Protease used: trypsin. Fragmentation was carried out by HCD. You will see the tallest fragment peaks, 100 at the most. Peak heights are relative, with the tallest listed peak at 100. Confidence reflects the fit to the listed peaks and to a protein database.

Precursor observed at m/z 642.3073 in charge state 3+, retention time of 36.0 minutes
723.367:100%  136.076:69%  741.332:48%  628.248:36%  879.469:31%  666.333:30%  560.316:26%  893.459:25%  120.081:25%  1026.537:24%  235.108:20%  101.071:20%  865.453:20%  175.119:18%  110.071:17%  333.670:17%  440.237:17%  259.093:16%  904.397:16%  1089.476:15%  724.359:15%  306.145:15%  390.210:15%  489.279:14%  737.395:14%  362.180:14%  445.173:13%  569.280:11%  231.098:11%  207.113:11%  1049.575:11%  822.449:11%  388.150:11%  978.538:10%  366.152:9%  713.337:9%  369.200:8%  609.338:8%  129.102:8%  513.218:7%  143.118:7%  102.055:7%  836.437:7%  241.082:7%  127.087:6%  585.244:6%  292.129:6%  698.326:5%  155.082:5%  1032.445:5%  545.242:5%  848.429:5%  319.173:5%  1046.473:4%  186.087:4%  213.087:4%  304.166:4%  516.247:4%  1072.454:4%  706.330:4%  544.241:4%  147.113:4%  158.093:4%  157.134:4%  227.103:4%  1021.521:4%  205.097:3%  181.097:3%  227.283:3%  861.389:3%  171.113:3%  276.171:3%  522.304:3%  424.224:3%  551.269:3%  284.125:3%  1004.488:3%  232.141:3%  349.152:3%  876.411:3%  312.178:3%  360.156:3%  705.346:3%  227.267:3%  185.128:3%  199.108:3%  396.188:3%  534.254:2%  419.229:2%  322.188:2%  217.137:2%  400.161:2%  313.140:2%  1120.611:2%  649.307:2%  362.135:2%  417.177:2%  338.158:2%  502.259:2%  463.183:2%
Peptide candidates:
* (carb)-GQHFDIYQGIGPEAGHR, more likely than not
Ion assignments: imm Q at 101.071, imm E at 102.055, imm H at 110.071, imm F at 120.081, int(GP-CO) at 127.087, imm Y at 136.076, int(GI-CO) at 143.118, int(GP) at 155.082, y1-NH3 at 158.093, int(GI) at 171.113, y1 at 175.119, int(QG) at 186.087, int(PE-CO) at 199.108, int(PE) at 227.103, int(GPE) at 284.125, int(YQ) at 292.129, y2 at 312.178, y6^2+ at 333.670, a3 at 338.158, int(YQG) at 349.152, y7^2+ at 362.180, b3 at 366.152, y3 at 369.200, int(HFD) at 400.161, y4 at 440.237, y10-H2O^2+ at 502.259, b4 at 513.218, b9^2+ at 545.242, y5-H2O at 551.269, y5 at 569.280, b5 at 628.248, y6-NH3 at 649.307, y6 at 666.333, y7-H2O at 705.346, y7-NH3 at 706.330, a6 at 713.337, b6 at 741.332, y8 at 836.437, y9 at 893.459, b7 at 904.397, y10-NH3 at 1004.488, y10 at 1021.521, b8 at 1032.445, b9-NH3 at 1072.454, b9 at 1089.476